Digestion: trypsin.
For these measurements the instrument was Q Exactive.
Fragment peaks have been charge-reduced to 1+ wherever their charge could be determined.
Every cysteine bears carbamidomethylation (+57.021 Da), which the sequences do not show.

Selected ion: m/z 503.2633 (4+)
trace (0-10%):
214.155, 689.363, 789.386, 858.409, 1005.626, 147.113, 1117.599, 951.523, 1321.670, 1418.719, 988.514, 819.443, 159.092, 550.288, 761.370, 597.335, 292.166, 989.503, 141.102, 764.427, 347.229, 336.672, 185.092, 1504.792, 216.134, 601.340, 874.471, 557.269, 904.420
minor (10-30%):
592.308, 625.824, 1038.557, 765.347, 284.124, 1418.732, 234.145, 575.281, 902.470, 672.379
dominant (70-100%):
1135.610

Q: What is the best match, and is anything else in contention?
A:
1) YKVSNPADPSSDRFVLSK [99%]

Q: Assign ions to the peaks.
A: 147.11 is y1 | 185.09 is int PS | 216.13 is y2-H2O | 234.15 is y2 | 284.12 is int PAD | 292.17 is b2 | 336.67 is b6-NH3++ | 347.23 is y3 | 575.28 is b5-NH3 | 592.31 is b5 | 625.82 is y11++ | 689.36 is b6 | 858.41 is b8-NH3 | 951.52 is y8 | 1038.56 is y9 | 1117.60 is y10-H2O | 1135.61 is y10 | 1321.67 is y12 | 1418.73 is y13

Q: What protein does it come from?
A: transketolase (NEMVEDRAFT_v1g162417, A7RT86), residues 59 to 76.

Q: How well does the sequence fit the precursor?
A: The calculated m/z equals 503.2627; accordingly, the error equals +1.1 ppm.